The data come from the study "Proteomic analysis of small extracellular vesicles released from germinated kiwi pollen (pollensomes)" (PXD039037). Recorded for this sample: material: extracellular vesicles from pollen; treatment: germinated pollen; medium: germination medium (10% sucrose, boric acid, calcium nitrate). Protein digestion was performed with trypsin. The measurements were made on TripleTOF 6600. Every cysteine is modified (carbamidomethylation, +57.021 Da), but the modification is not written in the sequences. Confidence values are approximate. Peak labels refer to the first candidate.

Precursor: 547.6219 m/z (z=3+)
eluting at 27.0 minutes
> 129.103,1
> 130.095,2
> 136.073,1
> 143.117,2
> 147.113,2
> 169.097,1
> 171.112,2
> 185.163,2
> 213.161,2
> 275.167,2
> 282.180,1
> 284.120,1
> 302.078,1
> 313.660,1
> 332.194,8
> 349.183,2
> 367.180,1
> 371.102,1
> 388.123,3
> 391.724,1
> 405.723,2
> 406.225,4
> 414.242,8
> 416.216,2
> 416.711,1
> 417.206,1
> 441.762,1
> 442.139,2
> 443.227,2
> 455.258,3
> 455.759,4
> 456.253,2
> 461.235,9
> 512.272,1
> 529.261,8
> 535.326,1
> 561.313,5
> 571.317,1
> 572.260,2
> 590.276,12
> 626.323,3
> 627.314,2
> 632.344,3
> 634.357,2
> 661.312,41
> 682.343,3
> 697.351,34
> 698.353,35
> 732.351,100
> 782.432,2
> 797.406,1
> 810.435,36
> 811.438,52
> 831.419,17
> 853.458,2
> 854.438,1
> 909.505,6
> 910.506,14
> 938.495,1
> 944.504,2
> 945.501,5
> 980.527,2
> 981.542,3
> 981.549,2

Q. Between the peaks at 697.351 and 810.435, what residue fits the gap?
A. Peak-to-peak difference 113.084; matches leucine or isoleucine (L/I), residue mass 113.084.

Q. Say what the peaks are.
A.
- 147.113: y1
- 275.167: y3
- 332.194: y4
- 461.235: y5
- 590.276: y6
- 661.312: y7
- 732.351: y8
- 831.419: y9
- 416.216: y9^2
- 944.504: y10
- 529.261: b5
- 313.660: b6^2
- 697.351: b7
- 349.183: b7^2
- 810.435: b8
- 405.723: b8^2
- 909.505: b9
- 455.258: b9^2
- 129.103: y1-18
- 443.227: y5-18
- 572.260: y6-18
- 284.120: b3-17
- 143.117: GL-28 internal
- 169.097: PA internal
- 171.112: GL internal
- 185.163: LV-28 internal
- 213.161: LV internal
- 282.180: PAL internal

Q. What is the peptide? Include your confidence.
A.
* KDGLDPALVAAEEGGAK 0.99

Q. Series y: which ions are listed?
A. y1, y3, y4, y5, y6, y7, y8, y9 and y10.

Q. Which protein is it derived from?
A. Pectinesterase (CEY00_Acc02758, A0A2R6RR27), residues 46 to 62.

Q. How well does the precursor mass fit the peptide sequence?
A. m/z (calc) = 547.6212; error = +1.3 ppm.

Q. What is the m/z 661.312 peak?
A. The peak at m/z 661.312 is y7: the last 7 residues (AEEGGAK), charge 1+.